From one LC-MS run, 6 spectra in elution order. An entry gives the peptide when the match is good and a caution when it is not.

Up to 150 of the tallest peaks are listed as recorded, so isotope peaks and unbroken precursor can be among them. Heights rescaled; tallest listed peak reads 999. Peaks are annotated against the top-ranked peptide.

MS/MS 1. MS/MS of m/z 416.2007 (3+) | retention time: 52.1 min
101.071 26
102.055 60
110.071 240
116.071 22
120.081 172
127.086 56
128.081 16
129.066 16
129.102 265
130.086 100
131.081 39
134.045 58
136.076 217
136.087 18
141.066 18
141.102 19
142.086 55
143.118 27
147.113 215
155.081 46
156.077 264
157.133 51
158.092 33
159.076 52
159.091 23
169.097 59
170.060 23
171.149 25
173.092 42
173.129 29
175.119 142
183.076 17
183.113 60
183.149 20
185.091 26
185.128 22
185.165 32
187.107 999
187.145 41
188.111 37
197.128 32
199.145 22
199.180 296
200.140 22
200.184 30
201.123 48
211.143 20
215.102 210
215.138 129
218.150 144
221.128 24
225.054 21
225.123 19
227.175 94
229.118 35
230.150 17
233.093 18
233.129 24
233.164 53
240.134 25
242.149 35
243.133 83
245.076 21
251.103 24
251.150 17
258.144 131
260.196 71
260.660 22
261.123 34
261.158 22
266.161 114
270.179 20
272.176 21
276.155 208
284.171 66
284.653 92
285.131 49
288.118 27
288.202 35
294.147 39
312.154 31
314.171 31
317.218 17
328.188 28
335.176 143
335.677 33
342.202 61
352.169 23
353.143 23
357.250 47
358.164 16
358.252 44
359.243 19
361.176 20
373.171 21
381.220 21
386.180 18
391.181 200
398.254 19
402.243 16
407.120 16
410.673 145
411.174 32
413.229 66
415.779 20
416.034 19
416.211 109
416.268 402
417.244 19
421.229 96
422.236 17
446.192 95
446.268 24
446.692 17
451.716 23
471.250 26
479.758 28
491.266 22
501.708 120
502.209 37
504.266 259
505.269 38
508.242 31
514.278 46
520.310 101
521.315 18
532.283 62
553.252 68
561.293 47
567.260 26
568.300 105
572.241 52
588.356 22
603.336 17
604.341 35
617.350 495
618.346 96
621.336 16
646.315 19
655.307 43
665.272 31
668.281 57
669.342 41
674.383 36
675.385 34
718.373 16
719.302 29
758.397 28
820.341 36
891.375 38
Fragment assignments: 102.055 -> imm E | 110.071 -> imm H | 120.081 -> imm F | 156.077 -> y1 | 199.180 -> a2 | 200.184 -> a2 13C | 227.175 -> b2 | 266.161 -> y2-H2O | 284.171 -> y2 | 284.653 -> y4++ | 314.171 -> internal LEA | 335.176 -> y5++ | 335.677 -> y5++ 13C | 386.180 -> internal TFH | 410.673 -> y6++ | 411.174 -> y6++ 13C | 413.229 -> internal FHK | 421.229 -> y3 | 422.236 -> y3 13C | 446.192 -> y7++ | 446.692 -> y7++ 13C | 501.708 -> y8-H2O++ | 502.209 -> y8-H2O++ 13C | 514.278 -> internal TFHK | 567.260 -> y9++ | 568.300 -> y4 | 669.342 -> y5 | 820.341 -> y6 | 891.375 -> y7
Top hit: LLEAC[+47.9847]TFHKH
Posterior probability: 90%

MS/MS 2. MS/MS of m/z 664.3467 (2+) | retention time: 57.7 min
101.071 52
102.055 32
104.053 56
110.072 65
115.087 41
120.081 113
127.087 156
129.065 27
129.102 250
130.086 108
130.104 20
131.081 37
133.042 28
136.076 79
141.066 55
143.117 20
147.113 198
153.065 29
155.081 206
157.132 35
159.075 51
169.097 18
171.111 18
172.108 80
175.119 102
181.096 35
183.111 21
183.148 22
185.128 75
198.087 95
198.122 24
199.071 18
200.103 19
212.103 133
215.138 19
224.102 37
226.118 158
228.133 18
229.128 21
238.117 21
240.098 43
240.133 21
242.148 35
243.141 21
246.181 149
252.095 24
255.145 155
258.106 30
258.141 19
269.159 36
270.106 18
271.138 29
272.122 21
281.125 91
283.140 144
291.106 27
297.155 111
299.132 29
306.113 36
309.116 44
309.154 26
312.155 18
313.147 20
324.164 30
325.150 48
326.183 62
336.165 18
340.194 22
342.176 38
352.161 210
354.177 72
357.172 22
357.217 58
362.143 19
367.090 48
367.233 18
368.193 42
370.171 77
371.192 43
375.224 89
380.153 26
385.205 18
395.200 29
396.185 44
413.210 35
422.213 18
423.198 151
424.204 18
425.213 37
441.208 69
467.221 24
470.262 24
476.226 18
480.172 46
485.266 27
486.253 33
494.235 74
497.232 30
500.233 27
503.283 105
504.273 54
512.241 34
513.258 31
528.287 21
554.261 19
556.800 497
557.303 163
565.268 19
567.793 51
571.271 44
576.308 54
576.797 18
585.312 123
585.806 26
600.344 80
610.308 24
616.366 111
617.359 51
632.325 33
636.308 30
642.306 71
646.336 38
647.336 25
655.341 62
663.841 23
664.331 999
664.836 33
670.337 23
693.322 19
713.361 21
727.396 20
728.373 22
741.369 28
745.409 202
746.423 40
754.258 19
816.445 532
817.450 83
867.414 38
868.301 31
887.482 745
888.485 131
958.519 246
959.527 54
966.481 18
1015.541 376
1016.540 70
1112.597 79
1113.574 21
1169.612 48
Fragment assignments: 101.071 -> imm Q | 102.055 -> imm E | 127.087 -> internal GP-CO | 129.065 -> internal GA | 129.102 -> y1-H2O | 130.086 -> y1-NH3 | 130.104 -> y1-H2O 13C | 131.081 -> a2 | 141.066 -> b2-H2O | 147.113 -> y1 | 155.081 -> internal GP | 159.075 -> b2 | 198.087 -> b3-H2O | 200.103 -> internal GAA | 212.103 -> internal GPG | 226.118 -> internal PGA | 240.098 -> internal QE-H2O | 242.148 -> internal IQ | 246.181 -> y2 | 258.106 -> internal QE | 271.138 -> internal GAAA | 272.122 -> internal AAQ[+0.9840] | 283.140 -> internal GPGA | 297.155 -> internal PGAA | 299.132 -> internal SGPG | 313.147 -> b4 | 342.176 -> a5 | 352.161 -> b5-H2O | 357.217 -> y3-H2O | 368.193 -> internal PGAAA | 370.171 -> b5 | 371.192 -> internal Q[+0.9840]IQ | 375.224 -> y3 | 385.205 -> internal AAQ[+0.9840]I | 423.198 -> b6-H2O | 424.204 -> b6-H2O 13C | 441.208 -> b6 | 470.262 -> internal IQEV | 485.266 -> y4-H2O | 486.253 -> y4-NH3 | 494.235 -> b7-H2O | 497.232 -> internal PGAAAQ[+0.9840] | 500.233 -> internal Q[+0.9840]IQE | 503.283 -> y4 | 512.241 -> b7 | 556.800 -> y11++ | 557.303 -> y11++ 13C | 565.268 -> b8-H2O | 576.308 -> y12-H2O++ | 576.797 -> y12-NH3++ | 585.312 -> y12++ | 616.366 -> y5 | 655.341 -> precursor-H2O++ | 727.396 -> y6-H2O | 745.409 -> y6 | 816.445 -> y7 | 817.450 -> y7 13C | 887.482 -> y8 | 888.485 -> y8 13C | 958.519 -> y9 | 959.527 -> y9 13C | 1015.541 -> y10 | 1016.540 -> y10 13C | 1112.597 -> y11 | 1169.612 -> y12
Top hit: ASGPGAAAQ[+0.9840]IQEVK
Posterior probability: 98%

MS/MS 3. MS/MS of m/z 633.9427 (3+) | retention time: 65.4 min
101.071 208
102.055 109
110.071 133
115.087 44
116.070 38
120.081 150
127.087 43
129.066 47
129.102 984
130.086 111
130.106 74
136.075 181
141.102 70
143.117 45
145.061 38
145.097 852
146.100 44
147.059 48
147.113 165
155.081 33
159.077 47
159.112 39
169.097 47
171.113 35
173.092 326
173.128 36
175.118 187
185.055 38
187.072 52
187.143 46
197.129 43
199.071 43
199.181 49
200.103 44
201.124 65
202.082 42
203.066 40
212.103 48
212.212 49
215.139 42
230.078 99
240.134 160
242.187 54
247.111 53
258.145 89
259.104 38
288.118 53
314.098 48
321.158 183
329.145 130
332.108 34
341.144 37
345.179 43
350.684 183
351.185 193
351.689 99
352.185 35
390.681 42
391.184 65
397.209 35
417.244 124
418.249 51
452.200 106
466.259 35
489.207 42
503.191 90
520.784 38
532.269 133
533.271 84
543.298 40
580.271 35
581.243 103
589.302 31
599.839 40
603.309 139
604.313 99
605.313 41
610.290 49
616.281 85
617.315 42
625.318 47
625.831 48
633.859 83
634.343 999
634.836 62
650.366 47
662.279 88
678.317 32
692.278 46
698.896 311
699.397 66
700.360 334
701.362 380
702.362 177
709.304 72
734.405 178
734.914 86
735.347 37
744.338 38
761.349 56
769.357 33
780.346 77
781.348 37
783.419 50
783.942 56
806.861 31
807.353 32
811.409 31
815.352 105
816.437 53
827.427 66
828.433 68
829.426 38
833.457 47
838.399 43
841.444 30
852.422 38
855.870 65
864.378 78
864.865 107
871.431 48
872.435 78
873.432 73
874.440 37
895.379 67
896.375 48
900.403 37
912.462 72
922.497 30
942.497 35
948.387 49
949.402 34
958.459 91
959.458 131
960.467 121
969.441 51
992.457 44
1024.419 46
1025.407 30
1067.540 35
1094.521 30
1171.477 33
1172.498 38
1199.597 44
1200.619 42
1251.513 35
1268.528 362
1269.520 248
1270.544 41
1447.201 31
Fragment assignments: 101.071 -> imm Q | 102.055 -> imm E | 120.081 -> imm F | 129.102 -> y1-H2O | 130.086 -> y1-NH3 | 130.106 -> y1-H2O 13C | 145.097 -> a2 | 146.100 -> a2 13C | 147.113 -> y1 | 155.081 -> b2-H2O | 173.092 -> b2 | 288.118 -> b3 | 314.098 -> internal DSE-H2O | 321.158 -> y2 | 329.145 -> internal AQE | 332.108 -> internal DSE | 345.179 -> internal SEK | 452.200 -> y3 | 581.243 -> y4 | 692.278 -> y5-NH3 | 709.304 -> y5 | 780.346 -> y6 | 781.348 -> y6 13C | 806.861 -> y13++ | 855.870 -> y14-NH3++ | 864.378 -> y14++ | 895.379 -> y7 | 896.375 -> y7 13C | 1024.419 -> y8 | 1171.477 -> y9 | 1251.513 -> y10-NH3 | 1268.528 -> y10
Top hit: TADSEKPFEDAQEMC[+71.0371]K
Posterior probability: 90%

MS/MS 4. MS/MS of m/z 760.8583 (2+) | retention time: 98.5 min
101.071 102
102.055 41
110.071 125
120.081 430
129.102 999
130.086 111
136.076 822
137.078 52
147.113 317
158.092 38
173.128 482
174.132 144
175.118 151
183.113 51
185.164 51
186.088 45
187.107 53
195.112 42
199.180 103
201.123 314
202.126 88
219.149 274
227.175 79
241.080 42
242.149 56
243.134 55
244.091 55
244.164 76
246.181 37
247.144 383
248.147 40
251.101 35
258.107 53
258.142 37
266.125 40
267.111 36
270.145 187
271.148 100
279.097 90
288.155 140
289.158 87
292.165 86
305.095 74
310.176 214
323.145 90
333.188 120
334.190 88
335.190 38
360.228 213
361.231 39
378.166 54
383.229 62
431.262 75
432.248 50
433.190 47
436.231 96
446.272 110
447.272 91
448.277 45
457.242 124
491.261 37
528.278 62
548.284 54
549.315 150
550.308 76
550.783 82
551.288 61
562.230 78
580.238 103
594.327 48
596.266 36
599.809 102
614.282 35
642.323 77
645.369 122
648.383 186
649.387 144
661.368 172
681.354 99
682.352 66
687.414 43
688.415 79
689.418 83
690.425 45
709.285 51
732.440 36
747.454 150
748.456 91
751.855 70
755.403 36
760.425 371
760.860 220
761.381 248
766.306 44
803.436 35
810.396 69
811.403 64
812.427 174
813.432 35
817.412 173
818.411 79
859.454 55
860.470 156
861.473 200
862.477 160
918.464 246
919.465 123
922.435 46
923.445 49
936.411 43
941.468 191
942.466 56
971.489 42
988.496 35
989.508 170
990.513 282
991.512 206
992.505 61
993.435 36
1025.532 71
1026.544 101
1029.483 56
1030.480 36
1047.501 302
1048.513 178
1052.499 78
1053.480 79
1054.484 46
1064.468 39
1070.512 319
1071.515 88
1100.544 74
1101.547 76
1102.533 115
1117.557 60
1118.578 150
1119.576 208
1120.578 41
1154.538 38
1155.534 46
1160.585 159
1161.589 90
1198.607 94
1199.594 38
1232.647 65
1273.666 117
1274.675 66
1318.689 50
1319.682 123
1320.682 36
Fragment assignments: 102.055 -> imm E | 120.081 -> imm F | 129.102 -> y1-H2O | 130.086 -> y1-NH3 | 136.076 -> imm Y | 137.078 -> imm Y 13C | 147.113 -> y1 | 292.165 -> y2-H2O | 305.095 -> b2-H2O | 310.176 -> y2 | 433.190 -> b3-H2O | 457.242 -> y3 | 528.278 -> y4 | 562.230 -> b4-H2O | 580.238 -> b4 | 599.809 -> y10++ | 642.323 -> y5 | 709.285 -> b5 | 751.855 -> precursor-H2O++ | 755.403 -> y6 | 760.860 -> precursor++ | 766.306 -> b6 | 812.427 -> y7 | 813.432 -> y7 13C | 941.468 -> y8 | 942.466 -> y8 13C | 993.435 -> b8 | 1052.499 -> y9-H2O | 1053.480 -> y9-NH3 | 1054.484 -> y9-NH3 13C | 1064.468 -> b9 | 1070.512 -> y9 | 1071.515 -> y9 13C | 1198.607 -> y10
Top hit: [+27.9949]-MYKEEGLNAFYK
Posterior probability: 80%

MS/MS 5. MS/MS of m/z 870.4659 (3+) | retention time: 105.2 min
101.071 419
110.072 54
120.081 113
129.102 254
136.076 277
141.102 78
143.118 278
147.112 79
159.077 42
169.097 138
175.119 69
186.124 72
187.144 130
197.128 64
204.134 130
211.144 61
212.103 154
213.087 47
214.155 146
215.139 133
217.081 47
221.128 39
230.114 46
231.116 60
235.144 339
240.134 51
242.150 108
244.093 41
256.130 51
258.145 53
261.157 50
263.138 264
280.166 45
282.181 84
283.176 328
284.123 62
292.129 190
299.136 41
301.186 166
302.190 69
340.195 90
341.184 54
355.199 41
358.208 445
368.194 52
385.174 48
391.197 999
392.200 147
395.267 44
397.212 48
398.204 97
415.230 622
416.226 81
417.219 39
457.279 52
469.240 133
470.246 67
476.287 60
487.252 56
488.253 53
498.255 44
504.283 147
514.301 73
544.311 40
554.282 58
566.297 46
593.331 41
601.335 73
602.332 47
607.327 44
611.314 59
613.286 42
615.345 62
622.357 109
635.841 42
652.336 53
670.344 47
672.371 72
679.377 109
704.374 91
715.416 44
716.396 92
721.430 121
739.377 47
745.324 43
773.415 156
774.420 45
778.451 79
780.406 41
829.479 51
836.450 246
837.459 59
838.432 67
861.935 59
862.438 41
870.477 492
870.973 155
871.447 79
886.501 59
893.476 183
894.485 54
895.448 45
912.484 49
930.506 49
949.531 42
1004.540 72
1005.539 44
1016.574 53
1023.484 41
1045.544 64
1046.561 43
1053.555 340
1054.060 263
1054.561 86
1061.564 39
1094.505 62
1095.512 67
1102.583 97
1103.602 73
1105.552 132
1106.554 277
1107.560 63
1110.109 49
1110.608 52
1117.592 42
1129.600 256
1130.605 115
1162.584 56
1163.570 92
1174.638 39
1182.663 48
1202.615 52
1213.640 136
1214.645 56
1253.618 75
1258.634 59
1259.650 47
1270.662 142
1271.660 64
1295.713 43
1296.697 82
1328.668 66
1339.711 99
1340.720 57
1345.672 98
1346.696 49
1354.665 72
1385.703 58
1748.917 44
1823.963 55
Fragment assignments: 101.071 -> imm Q | 129.102 -> y1-H2O | 136.076 -> imm Y | 147.112 -> y1 | 235.144 -> a2 | 240.134 -> internal ASV-H2O | 256.130 -> internal PAS | 258.145 -> internal ASV | 261.157 -> y2 | 263.138 -> b2 | 283.176 -> internal PGK | 284.123 -> internal DPA | 341.184 -> y3-NH3 | 355.199 -> internal ASVP | 358.208 -> y3 | 385.174 -> internal PASE | 391.197 -> b3 | 392.200 -> b3 13C | 397.212 -> internal PE[+57.0215]I | 398.204 -> internal SVPN | 457.279 -> y4 | 469.240 -> internal GKPE[+57.0215] | 470.246 -> internal GKPE[+57.0215] 13C | 476.287 -> a4 | 487.252 -> b4-NH3 | 498.255 -> internal PASEL | 504.283 -> b4 | 544.311 -> y5 | 566.297 -> internal PGKPE[+57.0215] | 601.335 -> b5 | 607.327 -> y12++ | 615.345 -> y6 | 679.377 -> internal PGKPE[+57.0215]I | 716.396 -> y7 | 829.479 -> y8 | 912.484 -> y17++ | 1045.544 -> y10 | 1053.555 -> y20++ | 1054.060 -> y20++ 13C | 1054.561 -> y20++ 13C2 | 1110.109 -> y21++ | 1110.608 -> y21++ 13C | 1117.592 -> b21-H2O++ | 1182.663 -> b10 | 1213.640 -> y12 | 1214.645 -> y12 13C | 1328.668 -> y13 | 1823.963 -> y17
Top hit: VYQIPGKPE[+57.0215]IVDPASELTASVPNK
Posterior probability: 30%
Other contenders: VYQIPGK[+57.0215]PEIVDPASELTASVPNK (25%); VYQIPGKPEIVDPASE[+57.0215]LTASVPNK (5%)
Positional isomers that this scan does not fully resolve.

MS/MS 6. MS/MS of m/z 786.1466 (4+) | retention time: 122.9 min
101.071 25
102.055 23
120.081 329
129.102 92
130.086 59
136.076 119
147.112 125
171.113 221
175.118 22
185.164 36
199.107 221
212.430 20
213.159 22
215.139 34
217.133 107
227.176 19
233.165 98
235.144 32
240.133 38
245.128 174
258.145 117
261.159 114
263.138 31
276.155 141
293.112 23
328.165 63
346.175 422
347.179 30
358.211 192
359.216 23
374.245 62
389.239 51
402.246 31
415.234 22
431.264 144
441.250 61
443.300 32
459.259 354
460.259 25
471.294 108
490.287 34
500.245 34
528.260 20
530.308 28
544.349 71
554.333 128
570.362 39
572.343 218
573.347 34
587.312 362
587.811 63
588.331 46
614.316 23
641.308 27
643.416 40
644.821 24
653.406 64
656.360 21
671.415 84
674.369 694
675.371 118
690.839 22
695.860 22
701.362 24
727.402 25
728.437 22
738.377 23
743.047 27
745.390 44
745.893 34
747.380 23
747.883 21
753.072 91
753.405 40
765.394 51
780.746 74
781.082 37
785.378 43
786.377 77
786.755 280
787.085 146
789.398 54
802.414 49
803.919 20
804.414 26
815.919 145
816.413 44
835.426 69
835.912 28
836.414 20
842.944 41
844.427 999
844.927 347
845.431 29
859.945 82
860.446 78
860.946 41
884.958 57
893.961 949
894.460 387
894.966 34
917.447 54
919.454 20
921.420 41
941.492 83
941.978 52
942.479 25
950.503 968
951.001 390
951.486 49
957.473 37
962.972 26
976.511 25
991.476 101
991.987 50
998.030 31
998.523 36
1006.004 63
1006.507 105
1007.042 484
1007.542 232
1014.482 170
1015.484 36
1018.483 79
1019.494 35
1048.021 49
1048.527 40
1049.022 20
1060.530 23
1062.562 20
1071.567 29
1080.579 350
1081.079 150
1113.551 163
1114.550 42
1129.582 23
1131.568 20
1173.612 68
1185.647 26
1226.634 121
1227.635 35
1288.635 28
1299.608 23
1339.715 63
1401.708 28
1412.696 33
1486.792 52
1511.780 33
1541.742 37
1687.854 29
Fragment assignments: 101.071 -> imm Q | 102.055 -> imm E | 136.076 -> imm Y | 175.118 -> y1 | 402.246 -> y4 | 530.308 -> y6 | 674.369 -> y8 | 675.371 -> y8 13C | 695.860 -> b11++ | 745.390 -> b12++ | 745.893 -> b12++ 13C | 802.414 -> y9 | 815.919 -> b14-NH3++ | 816.413 -> b14-NH3++ 13C | 859.945 -> b15++ | 860.446 -> b15++ 13C | 860.946 -> b15++ 13C2 | 917.447 -> y10 | 921.420 -> b7 | 941.492 -> b16++ | 1006.004 -> b17++ | 1006.507 -> b17++ 13C | 1018.483 -> y11 | 1019.494 -> y11 13C | 1062.562 -> b18++ | 1113.551 -> y12-H2O | 1114.550 -> y12-H2O 13C | 1131.568 -> y12
Top hit: C[+39.9949]LREEIHKDLLVTGAYEITDQSGGAGGLR
Posterior probability: 35%

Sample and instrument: organism=Mus musculus. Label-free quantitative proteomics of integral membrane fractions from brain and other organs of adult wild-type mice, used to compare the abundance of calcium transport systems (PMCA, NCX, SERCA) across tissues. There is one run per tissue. Conditions of this sample: genotype: wild type; material: lung; extract: integral membrane fraction (carbonate-extracted); time: adult. Proteins were cut into peptides with trypsin.